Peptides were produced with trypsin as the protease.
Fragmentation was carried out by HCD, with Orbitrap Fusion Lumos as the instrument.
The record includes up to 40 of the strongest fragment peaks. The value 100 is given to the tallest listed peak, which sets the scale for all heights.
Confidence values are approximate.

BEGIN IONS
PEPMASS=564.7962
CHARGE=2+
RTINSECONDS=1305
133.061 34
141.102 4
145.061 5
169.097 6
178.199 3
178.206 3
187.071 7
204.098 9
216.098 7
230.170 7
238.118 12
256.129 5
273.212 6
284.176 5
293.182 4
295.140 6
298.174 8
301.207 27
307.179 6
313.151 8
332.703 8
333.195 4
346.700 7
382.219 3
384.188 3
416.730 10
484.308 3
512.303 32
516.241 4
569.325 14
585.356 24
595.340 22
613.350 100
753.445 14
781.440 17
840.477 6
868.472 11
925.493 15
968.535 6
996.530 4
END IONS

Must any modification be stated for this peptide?
The answer is yes: a TMT 6/10/11-plex tag on the N-terminus.

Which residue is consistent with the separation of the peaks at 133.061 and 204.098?
The difference is 71.037, which corresponds to alanine (A), residue mass 71.037.

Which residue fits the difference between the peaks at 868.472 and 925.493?
That is a gap of 57.021, so it matches glycine (G) (residue mass 57.021).

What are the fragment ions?
* 133.061 = y1
* 204.098 = y2
* 516.241 = y6
* 301.207 = b1
* 512.303 = b3
* 613.350 = b4
* 781.440 = b6
* 868.472 = b7
* 925.493 = b8
* 996.530 = b9
* 187.071 = y2-NH3
* 595.340 = b4-H2O
* 273.212 = a1
* 484.308 = a3
* 585.356 = a4
* 753.445 = a6
* 840.477 = a7
* 968.535 = a9
* 141.102 = internal PA-CO
* 145.061 = internal SG
* 169.097 = internal PA
* 216.098 = internal NT
* 238.118 = internal PAS-H2O
* 256.129 = internal PAS
* 295.140 = internal PNT-H2O
* 313.151 = internal PNT
* 384.188 = internal NTPA
* 230.170 = intact tag

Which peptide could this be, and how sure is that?
(tmt)-APNTPASGAN
P(correct): 0.99

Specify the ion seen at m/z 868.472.
Ion b7 is the peak at m/z 868.472: the first 7 residues (APNTPAS), charge 1+.

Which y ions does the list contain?
y1, y2 and y6.